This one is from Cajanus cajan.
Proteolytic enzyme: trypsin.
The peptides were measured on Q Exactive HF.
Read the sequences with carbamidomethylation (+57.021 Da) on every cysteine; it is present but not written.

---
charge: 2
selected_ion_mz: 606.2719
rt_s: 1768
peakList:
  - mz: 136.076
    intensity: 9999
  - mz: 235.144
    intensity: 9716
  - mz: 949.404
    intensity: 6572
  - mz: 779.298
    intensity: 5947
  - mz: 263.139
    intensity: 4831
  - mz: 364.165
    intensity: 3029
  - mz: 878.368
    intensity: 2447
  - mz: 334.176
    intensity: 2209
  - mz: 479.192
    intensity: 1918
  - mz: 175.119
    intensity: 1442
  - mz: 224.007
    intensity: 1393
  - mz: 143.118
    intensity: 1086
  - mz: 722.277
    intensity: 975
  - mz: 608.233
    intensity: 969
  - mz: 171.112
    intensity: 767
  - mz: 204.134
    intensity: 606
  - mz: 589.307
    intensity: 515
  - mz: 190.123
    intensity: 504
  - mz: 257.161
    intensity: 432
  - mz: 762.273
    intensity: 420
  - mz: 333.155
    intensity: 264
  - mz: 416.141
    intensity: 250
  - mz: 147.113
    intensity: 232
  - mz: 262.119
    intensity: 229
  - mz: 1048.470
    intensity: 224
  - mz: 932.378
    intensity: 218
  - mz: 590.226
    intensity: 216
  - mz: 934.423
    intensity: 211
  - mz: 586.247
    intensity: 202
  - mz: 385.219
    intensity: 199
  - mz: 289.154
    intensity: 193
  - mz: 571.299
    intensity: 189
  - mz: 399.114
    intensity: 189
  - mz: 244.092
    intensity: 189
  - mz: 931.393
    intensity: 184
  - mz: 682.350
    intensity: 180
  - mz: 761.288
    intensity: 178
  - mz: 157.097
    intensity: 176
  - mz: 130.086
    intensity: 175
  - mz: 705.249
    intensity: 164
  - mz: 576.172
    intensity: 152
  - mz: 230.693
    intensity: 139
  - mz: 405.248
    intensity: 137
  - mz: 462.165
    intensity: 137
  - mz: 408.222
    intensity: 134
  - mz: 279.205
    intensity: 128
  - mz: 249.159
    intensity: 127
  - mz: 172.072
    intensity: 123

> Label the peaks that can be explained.
y1-NH3 = 130.086, Imm-Y = 136.076, int VA-CO = 143.118, y1 = 147.113, int VG = 157.097, int VA = 171.112, int GN = 172.072, y2 = 204.134, a2 = 235.144, int NE = 244.092, b2 = 263.139, b3 = 334.176, y3 = 364.165, int GNED = 416.141, y4-NH3 = 462.165, y4 = 479.192, y5-H2O = 590.226, y5 = 608.233, y6-NH3 = 705.249, y6 = 722.277, y7-H2O = 761.288, y7-NH3 = 762.273, y7 = 779.298, y8 = 878.368, y9-H2O = 931.393, y9-NH3 = 932.378, y9 = 949.404, y10 = 1048.470

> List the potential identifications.
YVAVGNEDCGK (near certain, 99%)

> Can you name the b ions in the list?
b2 and b3.

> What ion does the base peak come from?
The peak at m/z 136.076 belongs to Imm-Y, i.e. the immonium ion of tyrosine.

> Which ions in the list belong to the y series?
y1, y2, y3, y4, y5, y6, y7, y8, y9 and y10.